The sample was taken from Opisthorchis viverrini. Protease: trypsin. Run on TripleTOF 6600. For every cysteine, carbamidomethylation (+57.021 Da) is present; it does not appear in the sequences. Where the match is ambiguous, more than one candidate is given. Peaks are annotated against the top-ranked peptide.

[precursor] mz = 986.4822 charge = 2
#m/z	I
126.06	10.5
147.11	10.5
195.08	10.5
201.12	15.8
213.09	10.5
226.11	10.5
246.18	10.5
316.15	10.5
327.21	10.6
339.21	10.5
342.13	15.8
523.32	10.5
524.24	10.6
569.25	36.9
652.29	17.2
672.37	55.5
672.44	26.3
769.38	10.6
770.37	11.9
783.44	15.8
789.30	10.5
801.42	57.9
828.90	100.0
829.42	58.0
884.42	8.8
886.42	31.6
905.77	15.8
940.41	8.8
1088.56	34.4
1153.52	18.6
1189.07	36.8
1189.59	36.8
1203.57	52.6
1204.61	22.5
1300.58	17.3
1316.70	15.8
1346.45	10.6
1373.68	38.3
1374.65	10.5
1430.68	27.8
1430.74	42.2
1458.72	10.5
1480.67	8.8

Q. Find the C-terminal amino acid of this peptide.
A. Lysine (K)

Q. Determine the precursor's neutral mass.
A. Result 1970.950 Da; calc: (m/z − 1.00728) × 2.

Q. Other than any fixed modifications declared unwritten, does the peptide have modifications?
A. The answer is no.

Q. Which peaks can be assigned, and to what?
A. y(1)+ +K at 147.11, y(2)+ +V at 246.18, y(6)+ at 672.37, y(7)+ +E at 801.42, y(9)+ +TW at 1088.56, y(10)+ +D at 1203.57, y(12)+ +GL at 1373.68, y(13)+ +G at 1430.74, y(15)++ +PE at 828.90, y(16)++ +D at 886.42, b(2)+ +TV at 201.12, b(3)+ +D at 316.15, b(8)+ at 769.38, b(9)+ +D at 884.42, b(12)+ +TWE at 1300.58, b(5)-H2O+ at 524.24, b(11)-H2O+ at 1153.52, int DPE at 342.13, int PEGGLD at 569.25

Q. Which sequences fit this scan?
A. TVDPEGGLDTWEPDTLVK
P(correct): 99%

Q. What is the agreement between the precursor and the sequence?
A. That is an error of +1.3 ppm, since the calculated m/z is 986.4809.

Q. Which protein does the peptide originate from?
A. Eukaryotic translation initiation factor 2 subunit 2 (T265_08002, A0A074ZFA6), residues 252 to 269; it is shared, with other genes numbering 1.